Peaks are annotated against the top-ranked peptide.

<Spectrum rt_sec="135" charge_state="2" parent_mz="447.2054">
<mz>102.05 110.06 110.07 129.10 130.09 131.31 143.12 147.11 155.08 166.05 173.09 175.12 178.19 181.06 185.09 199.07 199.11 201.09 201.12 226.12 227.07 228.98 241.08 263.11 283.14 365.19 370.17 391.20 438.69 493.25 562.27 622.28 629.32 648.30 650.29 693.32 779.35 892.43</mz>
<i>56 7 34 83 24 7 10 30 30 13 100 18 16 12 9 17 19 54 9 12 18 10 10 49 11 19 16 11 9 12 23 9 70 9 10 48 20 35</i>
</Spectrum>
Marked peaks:
102.05  imm(E)
129.10  y1-H2O+
130.09  y1-NH3+
147.11  y1+
173.09  a2+
201.09  b2+
201.12  y2-NH3+
365.19  y3+
438.69  precursor-NH3++
629.32  y6-CH4SO+
693.32  y6+
Top hit: AEAEQM(+15.99)AK
Reliability: almost certain, 99%
Other possibilities: nothing close
Modified residues: oxidation on M6
Formula: C35H60N10O15S
Precursor error: +0.2 ppm
Share of listed intensity explained: 53%
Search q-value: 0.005

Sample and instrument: Sample details: material: cells. Proteins were cut into peptides with trypsin. Mass spectrometer used: Orbitrap Fusion Lumos.